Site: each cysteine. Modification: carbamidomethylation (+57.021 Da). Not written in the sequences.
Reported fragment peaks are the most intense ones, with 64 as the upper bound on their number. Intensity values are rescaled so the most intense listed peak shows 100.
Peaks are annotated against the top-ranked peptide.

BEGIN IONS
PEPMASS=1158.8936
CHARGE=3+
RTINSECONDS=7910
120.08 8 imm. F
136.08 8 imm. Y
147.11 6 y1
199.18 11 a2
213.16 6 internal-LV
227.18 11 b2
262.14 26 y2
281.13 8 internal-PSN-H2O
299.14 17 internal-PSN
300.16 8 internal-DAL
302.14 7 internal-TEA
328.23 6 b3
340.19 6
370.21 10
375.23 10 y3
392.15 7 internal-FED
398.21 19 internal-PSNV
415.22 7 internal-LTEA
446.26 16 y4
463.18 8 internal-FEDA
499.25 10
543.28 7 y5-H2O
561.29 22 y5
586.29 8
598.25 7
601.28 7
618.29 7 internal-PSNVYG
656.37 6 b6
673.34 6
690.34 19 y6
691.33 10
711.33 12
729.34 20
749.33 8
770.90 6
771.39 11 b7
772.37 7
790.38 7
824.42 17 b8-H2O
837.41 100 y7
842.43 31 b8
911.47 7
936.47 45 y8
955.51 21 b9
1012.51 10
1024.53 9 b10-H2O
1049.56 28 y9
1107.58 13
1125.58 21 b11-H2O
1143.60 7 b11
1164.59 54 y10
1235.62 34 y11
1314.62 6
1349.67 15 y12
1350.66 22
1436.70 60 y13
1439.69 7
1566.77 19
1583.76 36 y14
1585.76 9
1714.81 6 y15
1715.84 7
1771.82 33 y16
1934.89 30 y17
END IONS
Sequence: LLTEAQDALSTPSNVYGMFSNADLVFEDAIDK
Conf.: confident
Next best: none found
PTMs: none
Chemical formula: C153H236N36O54S
Share of listed intensity explained: 78%
Bond coverage: 24 of 31
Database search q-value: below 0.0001
Species: Staphylococcus aureus
Precursor neutral mass: 3473.659 Da
Residues whose order the peaks leave open: E4-Q6, S10-T11, P12-V15

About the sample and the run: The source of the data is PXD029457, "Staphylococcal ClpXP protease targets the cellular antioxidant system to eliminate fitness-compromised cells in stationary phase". The sample was prepared from Staphylococcus aureus. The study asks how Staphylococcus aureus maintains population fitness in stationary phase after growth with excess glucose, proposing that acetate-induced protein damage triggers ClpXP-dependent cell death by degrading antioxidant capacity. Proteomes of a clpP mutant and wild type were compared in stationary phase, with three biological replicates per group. The proteins underwent trypsin digestion. The instrument used was Orbitrap Fusion Lumos.